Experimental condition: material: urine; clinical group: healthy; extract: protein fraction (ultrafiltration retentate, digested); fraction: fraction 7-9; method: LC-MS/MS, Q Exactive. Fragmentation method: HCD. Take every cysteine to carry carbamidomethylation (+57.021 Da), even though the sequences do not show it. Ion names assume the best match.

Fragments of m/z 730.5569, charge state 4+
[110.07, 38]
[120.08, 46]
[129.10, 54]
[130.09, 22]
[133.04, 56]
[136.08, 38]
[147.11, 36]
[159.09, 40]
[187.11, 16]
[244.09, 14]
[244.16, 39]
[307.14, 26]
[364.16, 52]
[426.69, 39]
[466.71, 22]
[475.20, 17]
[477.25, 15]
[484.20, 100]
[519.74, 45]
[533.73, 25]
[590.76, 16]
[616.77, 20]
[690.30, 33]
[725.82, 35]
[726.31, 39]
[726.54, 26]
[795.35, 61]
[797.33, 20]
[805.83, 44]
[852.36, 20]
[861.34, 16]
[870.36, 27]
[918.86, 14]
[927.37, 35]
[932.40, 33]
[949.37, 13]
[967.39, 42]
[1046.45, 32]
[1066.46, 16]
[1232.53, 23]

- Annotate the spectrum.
  147.11 (y1), 307.14 (y2), 364.16 (y3), 477.25 (y4), 795.35 (y7), 932.40 (y8), 466.71 (y8(2+)), 1046.45 (y9), 1232.53 (y10), 616.77 (y10(2+)), 690.30 (y11(2+)), 725.82 (y12(2+)), 805.83 (y13(2+)), 870.36 (y14(2+)), 927.37 (y15(2+)), 852.36 (b6), 426.69 (b6(2+)), 967.39 (b7), 484.20 (b7(2+)), 1066.46 (b8), 533.73 (b8(2+)), 590.76 (b9(2+)), 129.10 (y1-H2O), 130.09 (y1-NH3), 797.33 (y13-NH3(2+)), 861.34 (y14-H2O(2+)), 918.86 (y15-NH3(2+)), 949.37 (b7-H2O), 475.20 (b7-H2O(2+)), 244.09 (int(NE)), 110.07 (immonium H), 120.08 (immonium F), 133.04 (immonium C(cam)), 136.08 (immonium Y), 159.09 (immonium W)

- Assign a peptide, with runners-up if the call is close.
  1. DRKYCEDVNECAFWNHGCTLGCK: 0.99

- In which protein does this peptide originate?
  Pro-epidermal growth factor (EGF, P01133), residues 350 to 372.

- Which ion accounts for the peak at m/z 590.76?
  That's b9(2+) at m/z 590.76, in other words the first 9 residues (DRKYCEDVN), charge 2+.